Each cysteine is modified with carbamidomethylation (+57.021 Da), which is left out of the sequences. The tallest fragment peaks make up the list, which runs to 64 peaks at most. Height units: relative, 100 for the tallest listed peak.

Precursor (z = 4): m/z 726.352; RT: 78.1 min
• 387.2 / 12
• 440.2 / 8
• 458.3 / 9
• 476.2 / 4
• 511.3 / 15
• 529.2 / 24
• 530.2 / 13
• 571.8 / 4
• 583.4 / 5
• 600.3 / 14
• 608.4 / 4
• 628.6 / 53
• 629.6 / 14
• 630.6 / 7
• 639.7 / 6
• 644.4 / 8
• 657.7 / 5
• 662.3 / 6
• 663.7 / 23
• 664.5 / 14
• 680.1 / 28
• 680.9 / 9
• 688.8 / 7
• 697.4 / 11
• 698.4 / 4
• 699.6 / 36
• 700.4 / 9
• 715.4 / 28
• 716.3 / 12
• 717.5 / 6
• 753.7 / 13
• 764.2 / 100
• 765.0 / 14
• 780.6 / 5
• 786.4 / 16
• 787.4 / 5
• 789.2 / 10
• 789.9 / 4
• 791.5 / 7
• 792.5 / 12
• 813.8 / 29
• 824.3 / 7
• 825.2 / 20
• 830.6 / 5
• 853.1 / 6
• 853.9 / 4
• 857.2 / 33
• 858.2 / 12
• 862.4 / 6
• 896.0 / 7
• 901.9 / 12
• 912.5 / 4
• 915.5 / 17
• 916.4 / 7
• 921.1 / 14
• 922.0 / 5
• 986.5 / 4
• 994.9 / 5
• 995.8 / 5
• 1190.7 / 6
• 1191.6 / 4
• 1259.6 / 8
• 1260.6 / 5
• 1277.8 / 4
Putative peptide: SLADAAWAEFQSVEAAGGMAAALTGDHVR, firm
Mods: none
Formula: C125H192N36O42S
Calculated mass: 2901.3716 Da
Cleavages seen: 15 of 28
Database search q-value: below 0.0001
Measured neutral mass: 2901.379 Da
Stretches of unproven order: S1-D4, G18-T24, G25-R29
Interpreted peaks:
583.4 → y5
628.6 → y13(2+)
699.6 → y15(2+) +AA
764.2 → y16(2+) +E
813.8 → y17(2+) +V
857.2 → y18(2+) +S
921.1 → y19(2+) +Q
387.2 → b4
458.3 → b5 +A
529.2 → b6 +A
715.4 → b7 +W
786.4 → b8 +A
915.5 → b9 +E
1190.7 → b11 +FQ
753.7 → b14(2+) +SVE
789.2 → b15(2+) +A
824.3 → b16(2+) +A
853.1 → b17(2+) +G
440.2 → b5-18
511.3 → b6-18
697.4 → b7-18
1259.6 → b12-18
663.7 → y14(2+) or y20(3+)
698.4 → b7-18+i
716.3 → b7+i
787.4 → b8+i
916.4 → b9+i
1191.6 → b11+i

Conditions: The sample was taken from Cutibacterium granulosum DSM 20700. Digestion of the proteins employed trypsin. Run on Orbitrap Fusion Lumos, fragmented with CID. Low-resolution MS/MS; allow 0.5 m/z on fragment masses.